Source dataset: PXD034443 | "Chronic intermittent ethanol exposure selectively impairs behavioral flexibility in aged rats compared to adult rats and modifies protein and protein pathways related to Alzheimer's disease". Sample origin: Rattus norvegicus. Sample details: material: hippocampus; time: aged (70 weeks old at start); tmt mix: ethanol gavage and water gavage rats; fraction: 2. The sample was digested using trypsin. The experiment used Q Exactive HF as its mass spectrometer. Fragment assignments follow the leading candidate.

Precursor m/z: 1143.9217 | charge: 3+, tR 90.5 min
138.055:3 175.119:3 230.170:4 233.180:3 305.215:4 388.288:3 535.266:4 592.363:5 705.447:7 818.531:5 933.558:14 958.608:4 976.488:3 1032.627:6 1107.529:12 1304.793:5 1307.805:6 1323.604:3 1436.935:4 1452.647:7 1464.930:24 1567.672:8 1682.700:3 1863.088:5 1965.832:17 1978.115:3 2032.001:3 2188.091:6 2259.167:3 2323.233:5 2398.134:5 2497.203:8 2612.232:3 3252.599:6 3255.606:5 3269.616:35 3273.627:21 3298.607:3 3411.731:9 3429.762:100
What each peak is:
y1 +R	175.119
y4 +TC(cam)V	535.266
y8	976.488
y9 +M	1107.529
y11 +TD	1323.604
y12 +E	1452.647
y13 +D	1567.672
y14 +D	1682.700
y16 +PW	1965.832
y17 +K(tmtpro)	2398.134
y18 +V	2497.203
y19 +D	2612.232
b3 +(tmtpro)-SSI	592.363
b4 +L	705.447
b5 +L	818.531
b6 +D	933.558
b7 +V	1032.627
b8 +K(tmtpro)	1464.930
b11 +PWD	1863.088
b12 +D	1978.115
b15 +ETD	2323.233
a8	1436.935
precursor	3429.762
tag ion	305.215
Possible sequences:
  (tmtpro)-SSILLDVK(tmtpro)PWDDETDMAQLETC(cam)VR (confident, 99%)
Backbone bonds with an ion: 14 of 23; Precursor neutral mass: 3428.743 Da; Residues whose order the peaks leave open: S1-I3, P9-W10, T14-D15, A17-E20, T21-V23